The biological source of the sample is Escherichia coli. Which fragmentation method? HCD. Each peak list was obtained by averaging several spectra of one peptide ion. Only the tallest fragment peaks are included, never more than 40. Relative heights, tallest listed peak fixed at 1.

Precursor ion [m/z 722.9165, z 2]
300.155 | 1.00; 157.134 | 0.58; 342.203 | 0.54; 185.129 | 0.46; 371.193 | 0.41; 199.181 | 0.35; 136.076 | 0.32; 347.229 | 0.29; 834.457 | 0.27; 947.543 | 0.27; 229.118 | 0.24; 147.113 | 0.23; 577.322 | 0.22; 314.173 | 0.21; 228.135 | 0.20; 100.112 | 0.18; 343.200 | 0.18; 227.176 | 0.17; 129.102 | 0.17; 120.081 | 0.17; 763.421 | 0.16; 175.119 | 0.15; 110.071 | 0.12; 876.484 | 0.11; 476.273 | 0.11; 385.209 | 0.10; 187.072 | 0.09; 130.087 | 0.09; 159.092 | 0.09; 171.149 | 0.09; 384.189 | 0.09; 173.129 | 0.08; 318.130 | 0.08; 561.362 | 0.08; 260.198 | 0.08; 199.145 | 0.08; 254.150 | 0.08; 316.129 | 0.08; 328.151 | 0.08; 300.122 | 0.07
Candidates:
  ALDAI[+14.0157]IASVTESLK | almost certain
Modifications: methylation on I5
Explained intensity: 64%
Bonds covered: 11 of 13
Source protein: DNA-binding protein HU-beta (hupB, P0ACF4)
Position in protein: 24-37
Species: Escherichia coli
Order not fixed by the main ion series: A1-L2, S8-V9
Ions assigned:
300.155 | 1.00 b3; 157.134 | 0.58 a2; 342.203 | 0.54 none; 185.129 | 0.46 b2; 371.193 | 0.41 b4; 199.181 | 0.35 none; 136.076 | 0.32 none; 347.229 | 0.29 y3; 834.457 | 0.27 y8; 947.543 | 0.27 y9; 229.118 | 0.24 int LD; 147.113 | 0.23 y1; 577.322 | 0.22 y5; 314.173 | 0.21 int DAI[+14.0157]; 228.135 | 0.20 none; 100.112 | 0.18 none; 343.200 | 0.18 a4; 227.176 | 0.17 none; 129.102 | 0.17 y1-H2O; 120.081 | 0.17 none; 763.421 | 0.16 y7; 175.119 | 0.15 none; 110.071 | 0.12 none; 876.484 | 0.11 none; 476.273 | 0.11 y4; 385.209 | 0.10 none; 187.072 | 0.09 int DA; 130.087 | 0.09 y1-NH3; 159.092 | 0.09 none; 171.149 | 0.09 int AI[+14.0157]-CO; 384.189 | 0.09 none; 173.129 | 0.08 none; 318.130 | 0.08 int TES; 561.362 | 0.08 none; 260.198 | 0.08 y2; 199.145 | 0.08 int AI[+14.0157]; 254.150 | 0.08 none; 316.129 | 0.08 none; 328.151 | 0.08 none; 300.122 | 0.07 int TES-H2O